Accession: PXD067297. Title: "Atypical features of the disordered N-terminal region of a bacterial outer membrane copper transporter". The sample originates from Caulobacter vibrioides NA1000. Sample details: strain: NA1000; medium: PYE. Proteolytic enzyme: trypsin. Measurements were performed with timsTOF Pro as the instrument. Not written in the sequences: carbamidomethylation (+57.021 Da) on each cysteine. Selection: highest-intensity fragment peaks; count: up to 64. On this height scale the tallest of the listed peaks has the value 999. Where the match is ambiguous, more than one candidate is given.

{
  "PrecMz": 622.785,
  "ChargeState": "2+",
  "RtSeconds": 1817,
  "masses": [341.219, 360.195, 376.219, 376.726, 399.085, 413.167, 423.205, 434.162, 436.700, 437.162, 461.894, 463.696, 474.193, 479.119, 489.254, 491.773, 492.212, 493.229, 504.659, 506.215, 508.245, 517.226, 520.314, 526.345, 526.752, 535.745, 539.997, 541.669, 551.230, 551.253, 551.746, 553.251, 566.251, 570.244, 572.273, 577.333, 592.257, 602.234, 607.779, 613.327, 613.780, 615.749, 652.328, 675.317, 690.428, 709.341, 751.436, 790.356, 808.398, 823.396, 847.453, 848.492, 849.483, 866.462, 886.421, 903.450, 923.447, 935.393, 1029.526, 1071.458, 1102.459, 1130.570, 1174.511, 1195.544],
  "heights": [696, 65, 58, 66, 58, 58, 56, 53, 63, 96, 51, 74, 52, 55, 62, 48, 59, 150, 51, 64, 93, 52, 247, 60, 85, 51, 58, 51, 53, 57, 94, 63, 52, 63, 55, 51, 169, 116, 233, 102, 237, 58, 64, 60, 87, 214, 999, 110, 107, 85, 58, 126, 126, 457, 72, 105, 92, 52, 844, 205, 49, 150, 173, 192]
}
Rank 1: TGYDVGYWQR (90%)
Modified residues: none
Calculated mass: 1243.5622 Da
Cleavages seen: 6 of 9
Ions assigned: 489.25 = y3, 652.33 = y4, 709.34 = y5, 808.40 = y6, 923.45 = y7, 572.27 = y9^2, 437.16 = b4, 613.78 = parent-H2O^2
Probably mixed in: LTYDPEALPPK (2+), giving 341.22 = y3, 493.23 = b4, 751.44 = y7, 790.36 = b7, 866.46 = y8, 903.45 = b8, 1029.53 = y9, 1130.57 = y10